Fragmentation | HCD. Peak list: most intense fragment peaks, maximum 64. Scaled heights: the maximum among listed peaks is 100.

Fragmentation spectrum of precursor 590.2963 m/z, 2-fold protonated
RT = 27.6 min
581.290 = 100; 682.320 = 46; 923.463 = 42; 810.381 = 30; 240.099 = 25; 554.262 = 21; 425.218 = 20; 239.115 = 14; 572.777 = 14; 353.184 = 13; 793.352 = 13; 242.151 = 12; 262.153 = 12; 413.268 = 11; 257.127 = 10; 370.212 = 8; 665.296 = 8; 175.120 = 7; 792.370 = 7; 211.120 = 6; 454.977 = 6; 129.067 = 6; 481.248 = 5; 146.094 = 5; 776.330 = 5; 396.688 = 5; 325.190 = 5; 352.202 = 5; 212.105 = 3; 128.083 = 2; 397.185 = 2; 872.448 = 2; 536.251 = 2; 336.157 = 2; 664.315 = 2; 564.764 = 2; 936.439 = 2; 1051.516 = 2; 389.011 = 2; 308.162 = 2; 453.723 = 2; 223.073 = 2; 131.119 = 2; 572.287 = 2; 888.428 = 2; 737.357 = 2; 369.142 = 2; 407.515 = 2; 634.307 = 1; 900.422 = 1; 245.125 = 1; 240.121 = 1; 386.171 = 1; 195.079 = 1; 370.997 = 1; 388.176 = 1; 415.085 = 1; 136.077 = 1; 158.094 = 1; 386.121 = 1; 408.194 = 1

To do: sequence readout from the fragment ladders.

The 2+ precursor at m/z 590.2963 corresponds to a neutral mass of 1178.578 Da.

Reading from the C-terminal end, the y series starts at water plus a proton (19.018):
y1 175.120: +156.102 = R
y2 262.153: +87.033 = S
y3 425.218: +163.065 = Y
y4 554.262: +129.044 = E
y5 682.320: +128.058 = Q
y6 810.381: +128.061 = Q
y7 923.463: +113.082 = L/I
y8 1051.516: +128.053 = Q
From the last y ion to the whole peptide (MH+): 128.07 = Q

b ladder, starting at 1.007 for a proton, read from the N-terminus:
b2 257.127: +256.120 = perhaps Q + Q
b3 370.212: +113.085 = L/I

matched_peptide = QQLQQEYSR; calculated_mass = 1178.568 Da. The masses do not tell L from I, so that choice is not read from the ladders.

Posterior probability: 0.99
What each peak is:
136.077	immonium Y
158.094	y1-NH3
175.120	y1
239.115	b2-H2O
240.099	b2-NH3
242.151	internal QL
245.125	y2-NH3
257.127	b2
262.153	y2
352.202	b3-H2O
353.184	b3-NH3
370.212	b3
386.171	internal QQE
396.688	y6-H2O 2+
397.185	y6-NH3 2+
408.194	y3-NH3
425.218	y3
453.723	y7-NH3 2+
481.248	b4-NH3
536.251	y4-H2O
554.262	y4
581.290	precursor-H2O 2+
664.315	y5-H2O
665.296	y5-NH3
682.320	y5
737.357	b6-H2O
792.370	y6-H2O
793.352	y6-NH3
810.381	y6
900.422	b7-H2O
923.463	y7
1051.516	y8